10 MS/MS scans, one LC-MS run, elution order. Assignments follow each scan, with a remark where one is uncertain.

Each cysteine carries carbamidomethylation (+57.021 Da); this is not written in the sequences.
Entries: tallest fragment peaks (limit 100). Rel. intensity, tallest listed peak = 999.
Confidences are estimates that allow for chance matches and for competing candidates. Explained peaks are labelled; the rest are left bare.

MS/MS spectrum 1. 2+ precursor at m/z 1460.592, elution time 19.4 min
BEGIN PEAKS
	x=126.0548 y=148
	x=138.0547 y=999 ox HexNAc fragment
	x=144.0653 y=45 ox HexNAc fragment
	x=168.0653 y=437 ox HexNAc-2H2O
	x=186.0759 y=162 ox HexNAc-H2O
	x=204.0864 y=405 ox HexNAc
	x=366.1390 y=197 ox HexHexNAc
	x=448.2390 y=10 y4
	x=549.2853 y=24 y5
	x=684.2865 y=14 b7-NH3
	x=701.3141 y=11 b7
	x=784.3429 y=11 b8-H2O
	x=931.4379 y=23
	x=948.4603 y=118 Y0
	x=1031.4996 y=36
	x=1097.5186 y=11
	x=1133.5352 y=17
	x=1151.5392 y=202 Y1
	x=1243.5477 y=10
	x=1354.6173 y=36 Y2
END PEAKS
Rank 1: LGNDTEATK carrying about 1972 Da of N-glycan of unsettled composition (90%)

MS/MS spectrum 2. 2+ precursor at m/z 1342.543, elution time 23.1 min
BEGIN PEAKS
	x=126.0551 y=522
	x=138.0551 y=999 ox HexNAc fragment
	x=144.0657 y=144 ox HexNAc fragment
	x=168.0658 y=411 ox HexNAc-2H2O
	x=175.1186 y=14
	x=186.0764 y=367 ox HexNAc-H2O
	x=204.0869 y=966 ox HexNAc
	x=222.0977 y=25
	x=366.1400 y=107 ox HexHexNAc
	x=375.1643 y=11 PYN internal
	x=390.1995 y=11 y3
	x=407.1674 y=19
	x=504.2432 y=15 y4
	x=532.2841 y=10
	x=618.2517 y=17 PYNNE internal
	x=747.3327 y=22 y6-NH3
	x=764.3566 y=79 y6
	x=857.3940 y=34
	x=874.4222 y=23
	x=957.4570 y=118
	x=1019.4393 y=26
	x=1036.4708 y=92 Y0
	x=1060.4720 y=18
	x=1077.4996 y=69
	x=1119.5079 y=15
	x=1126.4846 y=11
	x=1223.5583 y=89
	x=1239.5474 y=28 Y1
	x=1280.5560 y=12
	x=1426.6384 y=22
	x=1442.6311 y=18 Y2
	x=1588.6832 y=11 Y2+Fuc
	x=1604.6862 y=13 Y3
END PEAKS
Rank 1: NGTPYNNEK with an N-glycan of about 1648 Da, composition not settled (90%)

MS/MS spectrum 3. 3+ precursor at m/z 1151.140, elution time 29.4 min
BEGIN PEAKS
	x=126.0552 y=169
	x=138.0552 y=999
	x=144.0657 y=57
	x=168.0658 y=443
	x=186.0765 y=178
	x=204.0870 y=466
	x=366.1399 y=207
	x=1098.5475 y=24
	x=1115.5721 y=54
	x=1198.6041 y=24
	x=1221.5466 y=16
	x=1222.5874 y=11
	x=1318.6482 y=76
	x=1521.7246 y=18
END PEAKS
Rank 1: no peptide assigned

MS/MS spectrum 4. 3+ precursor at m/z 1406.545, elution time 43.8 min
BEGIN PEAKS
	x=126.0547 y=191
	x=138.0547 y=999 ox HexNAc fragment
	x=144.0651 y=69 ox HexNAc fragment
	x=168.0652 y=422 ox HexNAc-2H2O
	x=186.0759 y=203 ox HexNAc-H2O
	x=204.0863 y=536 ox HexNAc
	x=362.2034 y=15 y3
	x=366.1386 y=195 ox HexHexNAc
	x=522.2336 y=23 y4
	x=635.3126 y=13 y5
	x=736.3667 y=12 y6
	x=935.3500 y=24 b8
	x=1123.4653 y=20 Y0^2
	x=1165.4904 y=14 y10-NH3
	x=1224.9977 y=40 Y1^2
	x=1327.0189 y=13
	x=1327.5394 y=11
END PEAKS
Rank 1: VDCRDSSDEANCTTLCSQK, glycosylated (about 1972 Da of glycan, composition uncertain) (90%)

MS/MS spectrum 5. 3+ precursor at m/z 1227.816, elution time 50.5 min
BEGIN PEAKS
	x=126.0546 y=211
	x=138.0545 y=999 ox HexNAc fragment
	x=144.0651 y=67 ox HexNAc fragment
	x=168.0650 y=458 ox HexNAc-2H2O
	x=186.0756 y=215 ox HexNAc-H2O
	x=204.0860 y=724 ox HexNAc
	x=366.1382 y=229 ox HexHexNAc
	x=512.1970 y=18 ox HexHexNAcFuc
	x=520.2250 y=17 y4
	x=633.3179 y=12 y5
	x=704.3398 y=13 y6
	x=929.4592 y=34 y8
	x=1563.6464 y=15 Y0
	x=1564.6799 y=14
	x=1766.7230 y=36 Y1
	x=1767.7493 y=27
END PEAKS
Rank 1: DGNCTSPQALCNAR, glycosylated (about 2118 Da of glycan, composition uncertain) (90%)

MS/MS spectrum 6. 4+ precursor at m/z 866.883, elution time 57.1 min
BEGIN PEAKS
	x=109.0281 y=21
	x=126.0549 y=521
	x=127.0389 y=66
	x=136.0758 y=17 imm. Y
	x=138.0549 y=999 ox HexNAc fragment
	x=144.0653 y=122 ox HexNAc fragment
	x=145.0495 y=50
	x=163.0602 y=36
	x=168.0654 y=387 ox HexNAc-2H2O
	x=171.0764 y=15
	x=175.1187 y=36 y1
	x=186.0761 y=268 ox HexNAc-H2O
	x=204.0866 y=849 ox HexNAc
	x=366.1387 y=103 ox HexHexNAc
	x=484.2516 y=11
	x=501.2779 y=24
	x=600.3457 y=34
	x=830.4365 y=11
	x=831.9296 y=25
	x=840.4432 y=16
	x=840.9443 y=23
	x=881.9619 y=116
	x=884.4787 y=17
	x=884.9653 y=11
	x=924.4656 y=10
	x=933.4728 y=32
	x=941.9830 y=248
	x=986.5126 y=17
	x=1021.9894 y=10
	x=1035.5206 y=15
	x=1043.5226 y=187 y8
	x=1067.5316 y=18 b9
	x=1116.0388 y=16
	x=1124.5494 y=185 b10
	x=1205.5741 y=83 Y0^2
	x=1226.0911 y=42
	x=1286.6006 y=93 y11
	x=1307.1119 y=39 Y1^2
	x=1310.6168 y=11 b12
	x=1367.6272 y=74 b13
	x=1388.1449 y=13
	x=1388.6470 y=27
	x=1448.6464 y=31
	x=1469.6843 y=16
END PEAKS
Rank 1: FYQN(HexNAc2Hex4)VSISQGEGGFEINLDHR (90%)
Modifications: an N-glycan of composition HexNAc2Hex4 on N4
Matched intensity: 70%

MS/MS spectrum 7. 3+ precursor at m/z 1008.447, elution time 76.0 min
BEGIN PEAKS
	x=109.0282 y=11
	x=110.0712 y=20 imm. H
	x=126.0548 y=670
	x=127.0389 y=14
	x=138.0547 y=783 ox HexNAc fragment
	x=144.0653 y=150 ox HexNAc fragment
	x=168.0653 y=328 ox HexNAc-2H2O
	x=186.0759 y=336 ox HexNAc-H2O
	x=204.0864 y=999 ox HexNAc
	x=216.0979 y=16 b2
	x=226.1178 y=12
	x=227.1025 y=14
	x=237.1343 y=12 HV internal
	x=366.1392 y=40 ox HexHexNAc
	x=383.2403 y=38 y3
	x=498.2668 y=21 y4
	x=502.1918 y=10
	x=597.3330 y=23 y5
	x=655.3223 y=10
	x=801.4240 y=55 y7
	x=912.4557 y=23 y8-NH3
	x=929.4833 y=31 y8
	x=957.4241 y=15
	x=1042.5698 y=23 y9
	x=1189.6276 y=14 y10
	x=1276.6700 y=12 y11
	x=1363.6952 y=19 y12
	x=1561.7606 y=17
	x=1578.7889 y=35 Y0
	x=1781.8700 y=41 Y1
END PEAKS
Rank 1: TNSSFIQGFVDHVK, glycosylated (about 1445 Da of glycan, composition uncertain) (90%)

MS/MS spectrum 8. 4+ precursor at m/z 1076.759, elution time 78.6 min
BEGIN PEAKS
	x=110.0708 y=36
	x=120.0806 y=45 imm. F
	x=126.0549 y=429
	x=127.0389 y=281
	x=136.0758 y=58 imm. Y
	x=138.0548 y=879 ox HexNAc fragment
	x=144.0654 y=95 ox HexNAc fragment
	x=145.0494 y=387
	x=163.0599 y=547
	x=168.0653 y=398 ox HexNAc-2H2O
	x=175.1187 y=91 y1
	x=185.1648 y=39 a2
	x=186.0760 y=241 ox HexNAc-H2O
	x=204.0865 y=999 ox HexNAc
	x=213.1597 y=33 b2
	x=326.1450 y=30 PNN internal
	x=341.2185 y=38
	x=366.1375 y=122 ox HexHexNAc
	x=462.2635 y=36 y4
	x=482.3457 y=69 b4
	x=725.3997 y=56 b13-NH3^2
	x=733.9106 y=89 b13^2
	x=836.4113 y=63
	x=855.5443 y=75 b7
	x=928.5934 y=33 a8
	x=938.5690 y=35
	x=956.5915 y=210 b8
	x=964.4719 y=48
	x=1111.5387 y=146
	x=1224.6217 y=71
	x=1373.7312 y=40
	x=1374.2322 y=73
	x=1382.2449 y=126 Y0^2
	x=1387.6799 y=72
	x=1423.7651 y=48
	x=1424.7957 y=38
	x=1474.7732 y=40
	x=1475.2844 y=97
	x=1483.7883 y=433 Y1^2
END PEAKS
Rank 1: VILRPYLTPNNQGLYIFQGN(HexNAc2Hex7)STVR (90%)
Modifications: an N-glycan of composition HexNAc2Hex7 on N20
Matched intensity: 63%

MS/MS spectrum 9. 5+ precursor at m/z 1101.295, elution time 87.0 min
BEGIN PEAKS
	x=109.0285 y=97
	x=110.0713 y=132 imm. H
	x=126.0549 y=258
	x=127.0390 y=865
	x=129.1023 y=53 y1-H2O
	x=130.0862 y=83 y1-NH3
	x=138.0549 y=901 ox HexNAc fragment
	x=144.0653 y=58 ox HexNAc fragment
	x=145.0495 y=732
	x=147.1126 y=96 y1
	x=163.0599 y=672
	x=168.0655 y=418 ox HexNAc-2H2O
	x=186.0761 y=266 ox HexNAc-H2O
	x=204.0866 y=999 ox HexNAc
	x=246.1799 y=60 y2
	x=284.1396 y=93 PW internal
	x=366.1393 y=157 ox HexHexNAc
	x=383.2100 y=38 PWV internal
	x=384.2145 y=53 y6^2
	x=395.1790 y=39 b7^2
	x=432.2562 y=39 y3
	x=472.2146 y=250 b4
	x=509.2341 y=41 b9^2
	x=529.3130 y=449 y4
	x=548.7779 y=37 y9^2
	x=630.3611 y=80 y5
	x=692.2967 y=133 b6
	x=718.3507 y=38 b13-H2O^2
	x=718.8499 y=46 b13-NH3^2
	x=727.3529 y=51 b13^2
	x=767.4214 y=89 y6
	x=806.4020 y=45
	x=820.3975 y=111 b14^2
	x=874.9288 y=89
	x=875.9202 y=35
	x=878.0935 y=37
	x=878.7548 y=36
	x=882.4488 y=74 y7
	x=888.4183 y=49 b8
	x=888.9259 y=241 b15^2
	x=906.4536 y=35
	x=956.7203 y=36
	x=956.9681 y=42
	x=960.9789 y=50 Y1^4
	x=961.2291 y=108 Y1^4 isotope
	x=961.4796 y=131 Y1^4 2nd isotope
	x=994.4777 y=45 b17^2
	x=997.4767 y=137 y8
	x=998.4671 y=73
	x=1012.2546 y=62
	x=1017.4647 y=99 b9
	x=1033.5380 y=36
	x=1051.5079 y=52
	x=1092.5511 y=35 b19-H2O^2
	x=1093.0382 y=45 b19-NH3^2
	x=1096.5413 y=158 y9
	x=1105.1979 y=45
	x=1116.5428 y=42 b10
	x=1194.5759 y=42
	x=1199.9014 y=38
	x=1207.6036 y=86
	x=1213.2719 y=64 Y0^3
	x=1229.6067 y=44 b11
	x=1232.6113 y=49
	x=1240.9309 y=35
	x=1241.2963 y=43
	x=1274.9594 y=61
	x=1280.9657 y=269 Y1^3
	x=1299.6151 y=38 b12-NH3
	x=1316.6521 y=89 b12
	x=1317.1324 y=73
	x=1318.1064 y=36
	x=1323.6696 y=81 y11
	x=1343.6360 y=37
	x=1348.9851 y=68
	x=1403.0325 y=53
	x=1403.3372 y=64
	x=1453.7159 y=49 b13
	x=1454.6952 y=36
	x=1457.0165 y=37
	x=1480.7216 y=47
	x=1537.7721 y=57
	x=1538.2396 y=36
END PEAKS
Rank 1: RAEDYGPVEVISHWHPN(HexNAc2Hex9)ITINIVDDHTPWVK (90%)
Modifications: an N-glycan of composition HexNAc2Hex9 on N17
Matched intensity: 62%

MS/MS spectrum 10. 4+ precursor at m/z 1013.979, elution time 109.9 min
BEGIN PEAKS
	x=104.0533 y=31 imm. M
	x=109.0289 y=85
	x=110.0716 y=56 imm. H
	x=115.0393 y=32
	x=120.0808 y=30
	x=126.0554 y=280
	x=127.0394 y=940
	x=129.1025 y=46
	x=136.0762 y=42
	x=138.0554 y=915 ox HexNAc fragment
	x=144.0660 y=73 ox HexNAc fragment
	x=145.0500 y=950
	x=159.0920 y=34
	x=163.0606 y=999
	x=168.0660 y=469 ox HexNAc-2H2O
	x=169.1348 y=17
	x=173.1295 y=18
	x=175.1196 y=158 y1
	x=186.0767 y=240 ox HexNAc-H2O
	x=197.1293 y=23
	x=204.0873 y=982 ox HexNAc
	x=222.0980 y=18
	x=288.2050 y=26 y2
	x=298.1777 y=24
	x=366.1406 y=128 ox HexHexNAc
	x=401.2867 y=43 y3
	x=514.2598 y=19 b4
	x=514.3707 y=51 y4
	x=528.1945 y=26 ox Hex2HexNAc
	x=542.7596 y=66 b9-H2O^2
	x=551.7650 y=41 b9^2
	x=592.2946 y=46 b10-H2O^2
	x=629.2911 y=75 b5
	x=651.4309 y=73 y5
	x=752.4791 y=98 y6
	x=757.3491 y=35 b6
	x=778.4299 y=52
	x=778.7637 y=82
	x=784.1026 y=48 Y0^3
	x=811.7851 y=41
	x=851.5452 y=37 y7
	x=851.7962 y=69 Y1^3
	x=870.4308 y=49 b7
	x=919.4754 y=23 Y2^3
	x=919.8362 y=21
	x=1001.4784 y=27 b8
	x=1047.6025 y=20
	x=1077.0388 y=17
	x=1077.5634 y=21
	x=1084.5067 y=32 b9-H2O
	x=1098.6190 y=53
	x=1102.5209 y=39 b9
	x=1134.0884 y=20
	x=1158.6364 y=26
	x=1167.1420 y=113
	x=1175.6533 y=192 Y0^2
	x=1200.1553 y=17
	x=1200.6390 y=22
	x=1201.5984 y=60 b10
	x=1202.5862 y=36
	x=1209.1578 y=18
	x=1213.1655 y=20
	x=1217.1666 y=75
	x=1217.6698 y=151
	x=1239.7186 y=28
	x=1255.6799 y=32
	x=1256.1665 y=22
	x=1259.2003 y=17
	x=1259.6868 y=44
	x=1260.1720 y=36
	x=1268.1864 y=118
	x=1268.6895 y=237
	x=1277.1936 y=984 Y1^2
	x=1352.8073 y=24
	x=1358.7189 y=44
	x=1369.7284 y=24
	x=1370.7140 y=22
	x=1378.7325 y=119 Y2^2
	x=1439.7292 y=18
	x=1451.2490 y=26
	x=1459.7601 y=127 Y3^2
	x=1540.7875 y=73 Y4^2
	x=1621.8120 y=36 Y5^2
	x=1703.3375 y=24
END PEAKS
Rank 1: EIDRDQLMTVLAN(HexNAc2Hex8)VTHLLIR (90%)
Modifications: an N-glycan of composition HexNAc2Hex8 on N13
Matched intensity: 52%

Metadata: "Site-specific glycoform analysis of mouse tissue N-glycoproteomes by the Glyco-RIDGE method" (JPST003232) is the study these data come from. The material is from Mus musculus. The study maps site-specific N-glycoforms across six mouse tissues (kidney, liver, pancreas, spleen, stomach, testis) to compare glycan heterogeneity between tissues. It uses an MS1-based glycopeptide detection method (Glyco-RIDGE). Glycopeptides were desialylated and some were fractionated on reversed-phase (ODS) before LC-MS. Sample conditions: material: kidney. Enzyme: trypsin. Acquisition instrument: LTQ Orbitrap Velos.